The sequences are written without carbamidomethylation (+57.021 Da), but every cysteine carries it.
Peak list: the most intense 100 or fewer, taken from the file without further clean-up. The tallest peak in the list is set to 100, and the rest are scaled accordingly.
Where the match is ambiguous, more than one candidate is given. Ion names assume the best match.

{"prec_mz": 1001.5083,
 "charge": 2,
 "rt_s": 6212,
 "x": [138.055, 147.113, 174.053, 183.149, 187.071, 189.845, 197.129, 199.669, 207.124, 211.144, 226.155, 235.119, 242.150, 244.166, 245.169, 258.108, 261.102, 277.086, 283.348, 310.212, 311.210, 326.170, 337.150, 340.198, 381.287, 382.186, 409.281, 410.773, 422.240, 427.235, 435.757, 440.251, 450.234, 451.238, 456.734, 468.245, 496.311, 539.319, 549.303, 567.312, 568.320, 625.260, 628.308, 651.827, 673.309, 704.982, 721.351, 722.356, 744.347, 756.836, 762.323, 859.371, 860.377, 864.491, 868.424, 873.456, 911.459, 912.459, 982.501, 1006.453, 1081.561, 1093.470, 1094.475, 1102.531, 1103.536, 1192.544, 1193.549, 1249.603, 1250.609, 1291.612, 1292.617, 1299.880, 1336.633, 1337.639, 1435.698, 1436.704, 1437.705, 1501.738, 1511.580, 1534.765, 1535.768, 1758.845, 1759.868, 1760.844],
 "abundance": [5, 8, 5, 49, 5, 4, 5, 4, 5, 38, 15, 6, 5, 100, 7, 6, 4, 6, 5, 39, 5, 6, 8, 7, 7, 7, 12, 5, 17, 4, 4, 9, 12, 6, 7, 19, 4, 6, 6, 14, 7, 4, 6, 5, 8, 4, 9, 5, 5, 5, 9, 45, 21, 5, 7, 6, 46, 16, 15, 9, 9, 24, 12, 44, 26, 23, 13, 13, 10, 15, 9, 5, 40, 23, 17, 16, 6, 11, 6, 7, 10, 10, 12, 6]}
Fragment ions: 147.113 y1 +K; 244.166 y2 +P; 721.351 y6; 868.424 y7 +F; 1102.531 y9 +PH; 1249.603 y10 +F; 1336.633 y11 +S; 1435.698 y12 +V; 1534.765 y13 +V; 187.071 b2 +EG; 258.108 b3 +A; 468.245 b5 +PI; 567.312 b6 +V; 1758.845 b16; 226.155 y2-H2O; 337.150 b4-H2O; 450.234 b5-H2O; 549.303 b6-H2O; 440.251 a5; 539.319 a6; 310.212 int. PIV; 382.186 int. FPH; 409.281 int. PIVV; 496.311 int. PIVVS; 673.309 int. PHFYQ; 744.347 int. PHFYQA; 245.169 y2 13C; 451.238 b5-H2O 13C; 568.320 b6 13C; 722.356 y6 13C; 1103.536 y9 13C; 1250.609 y10 13C; 1337.639 y11 13C; 1436.704 y12 13C; 1437.705 y12 13C2; 1535.768 y13 13C
Best hit: EGAPIVVSFPHFYQADPK
Posterior probability: 99%
Mods: none
Formula: C95H136N22O26
Backbone bonds with an ion: 11 of 17
From protein: Lysosome membrane protein 2 (scarb2a, A0A8C4DEG6)
Residues: 338-355
Species: Dicentrarchus labrax
Neutral mass: 2001.002 Da
Order taken from the database: E1-G2, P4-I5, P10-H11, Y13-D16

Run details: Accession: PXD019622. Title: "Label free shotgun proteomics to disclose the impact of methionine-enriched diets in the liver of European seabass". Sample organism: Dicentrarchus labrax. Enzyme used for proteolysis: trypsin. Spectrometer: Q Exactive.